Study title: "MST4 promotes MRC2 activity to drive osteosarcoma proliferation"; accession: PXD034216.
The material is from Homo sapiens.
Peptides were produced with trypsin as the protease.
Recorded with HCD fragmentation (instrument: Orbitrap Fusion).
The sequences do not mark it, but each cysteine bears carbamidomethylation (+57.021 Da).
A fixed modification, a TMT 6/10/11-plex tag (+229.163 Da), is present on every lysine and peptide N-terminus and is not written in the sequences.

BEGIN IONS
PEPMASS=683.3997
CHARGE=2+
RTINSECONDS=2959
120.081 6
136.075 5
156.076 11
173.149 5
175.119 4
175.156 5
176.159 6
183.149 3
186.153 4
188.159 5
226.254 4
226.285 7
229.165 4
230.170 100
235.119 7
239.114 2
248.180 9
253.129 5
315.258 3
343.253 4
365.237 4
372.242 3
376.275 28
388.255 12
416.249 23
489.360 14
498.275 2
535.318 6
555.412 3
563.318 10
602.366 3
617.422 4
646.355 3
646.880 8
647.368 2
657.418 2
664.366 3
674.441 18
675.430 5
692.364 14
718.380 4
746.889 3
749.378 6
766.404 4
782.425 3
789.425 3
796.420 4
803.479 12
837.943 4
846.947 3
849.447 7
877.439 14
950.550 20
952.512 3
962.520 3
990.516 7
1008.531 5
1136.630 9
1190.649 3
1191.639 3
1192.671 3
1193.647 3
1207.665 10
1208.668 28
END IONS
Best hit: WFEGQLK 0.99
Modifications: only the fixed ones; Error: -0.7 ppm; Explained intensity: 57%; Bond coverage: 6 of 6; Source protein: Kelch domain-containing protein 4 (KLHDC4, Q8TBB5); Residues the ladder does not order: none
Peak annotations:
Imm-F: 120.081
whole tag: 230.170
y1: 376.275
a1: 388.255
b1: 416.249
y2: 489.360
a2: 535.318
b2: 563.318
y3: 617.422
y4-NH3: 657.418
a3: 664.366
y4: 674.441
b3: 692.364
b4: 749.378
y5: 803.479
a5: 849.447
b5: 877.439
y6: 950.550
b6: 990.516